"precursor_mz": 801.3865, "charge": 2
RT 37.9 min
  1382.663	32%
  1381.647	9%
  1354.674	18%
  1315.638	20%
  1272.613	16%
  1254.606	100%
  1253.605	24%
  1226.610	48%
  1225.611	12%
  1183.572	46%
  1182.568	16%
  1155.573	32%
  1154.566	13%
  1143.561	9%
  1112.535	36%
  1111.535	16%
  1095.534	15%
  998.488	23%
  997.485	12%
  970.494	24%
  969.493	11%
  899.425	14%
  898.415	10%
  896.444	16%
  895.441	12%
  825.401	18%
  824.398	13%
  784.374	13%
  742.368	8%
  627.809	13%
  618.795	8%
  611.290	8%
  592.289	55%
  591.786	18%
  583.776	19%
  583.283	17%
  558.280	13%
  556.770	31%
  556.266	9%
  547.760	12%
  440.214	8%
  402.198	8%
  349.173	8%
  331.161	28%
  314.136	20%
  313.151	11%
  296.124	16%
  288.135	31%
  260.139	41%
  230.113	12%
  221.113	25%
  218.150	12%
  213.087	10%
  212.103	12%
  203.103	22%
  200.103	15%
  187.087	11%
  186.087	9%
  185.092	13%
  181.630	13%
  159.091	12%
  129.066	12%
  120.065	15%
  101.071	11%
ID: TWGGRPENVNAAQTT
Match probability: 99%
Modifications: none; Elemental formula: C67H104N22O24; Calculated monoisotopic mass: 1600.7594 Da; Cleavages seen: 10 of 14; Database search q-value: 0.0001; Protein's organism: Arabidopsis thaliana; Measured neutral mass: 1600.758 Da; Peptide ends: one end was not made by the enzyme; Order taken from the database: T1-W2, G3-R5, P6-E7
Peak annotations:
  101.071 Imm-Q
  120.065 y1
  159.091 Imm-W
  203.103 y2-H2O
  221.113 y2
  260.139 a2
  288.135 b2
  331.161 y3-H2O
  349.173 y3
  402.198 y4-H2O
  440.214 int PENV
  547.760 b10-NH3++
  556.266 b10++
  558.280 b5
  591.786 b11++
  592.289 y11-NH3++
  618.795 b12-NH3++
  784.374 b7
  898.415 b8
  969.493 a9
  997.485 b9
  1111.535 b10
  1154.566 a11
  1182.568 b11
  1183.572 y11-NH3
  1225.611 a12
  1253.605 b12
  1381.647 b13

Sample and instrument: The sample derives from Arabidopsis thaliana. Proteins were subjected to digestion with trypsin. Note that the data were acquired on Orbitrap Fusion with HCD fragmentation.